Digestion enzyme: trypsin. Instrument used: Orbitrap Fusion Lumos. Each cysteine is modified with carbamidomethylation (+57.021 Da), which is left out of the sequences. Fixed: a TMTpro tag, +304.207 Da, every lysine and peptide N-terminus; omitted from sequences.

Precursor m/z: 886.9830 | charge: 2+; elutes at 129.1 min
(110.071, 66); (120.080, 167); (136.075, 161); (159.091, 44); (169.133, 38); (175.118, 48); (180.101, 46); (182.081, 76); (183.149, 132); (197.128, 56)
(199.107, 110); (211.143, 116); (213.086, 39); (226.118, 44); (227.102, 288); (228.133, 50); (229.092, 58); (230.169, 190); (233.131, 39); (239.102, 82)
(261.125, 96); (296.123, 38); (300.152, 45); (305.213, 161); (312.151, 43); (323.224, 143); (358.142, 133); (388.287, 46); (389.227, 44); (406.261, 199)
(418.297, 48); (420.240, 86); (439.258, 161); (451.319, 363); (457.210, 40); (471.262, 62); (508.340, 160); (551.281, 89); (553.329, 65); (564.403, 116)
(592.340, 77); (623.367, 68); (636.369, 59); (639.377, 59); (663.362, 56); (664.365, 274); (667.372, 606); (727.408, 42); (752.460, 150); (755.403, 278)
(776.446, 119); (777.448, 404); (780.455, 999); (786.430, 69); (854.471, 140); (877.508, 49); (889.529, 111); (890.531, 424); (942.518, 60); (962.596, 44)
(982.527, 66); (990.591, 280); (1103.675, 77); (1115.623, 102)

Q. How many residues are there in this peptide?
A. 14 amino acid residues.

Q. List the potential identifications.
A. TFNLPLLM(+15.99)LGGGGY
Certainty: very high, 99%

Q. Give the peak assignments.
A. 780.455: b4, 667.372: b3, 990.591: b6, 406.261: b1, 120.080: immonium F, 305.213: whole tag, 136.075: immonium Y, 752.460: a4, 239.102: y2, 1103.675: b7, 182.081: y1, 553.329: b2, 471.262: int. PLLM(+15.99), 639.377: a3, 229.092: int. GGGG, 228.133: int. LGG, 877.508: b5, 962.596: a6, 296.123: y3

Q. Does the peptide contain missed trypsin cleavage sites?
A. The peptide contains none.

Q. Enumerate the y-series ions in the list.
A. y1, y2 and y3.

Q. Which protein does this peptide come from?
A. Histone deacetylase 2 (Hdac2, P70288), residues 291 to 304.

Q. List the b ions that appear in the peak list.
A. b1, b2, b3, b4, b5, b6 and b7.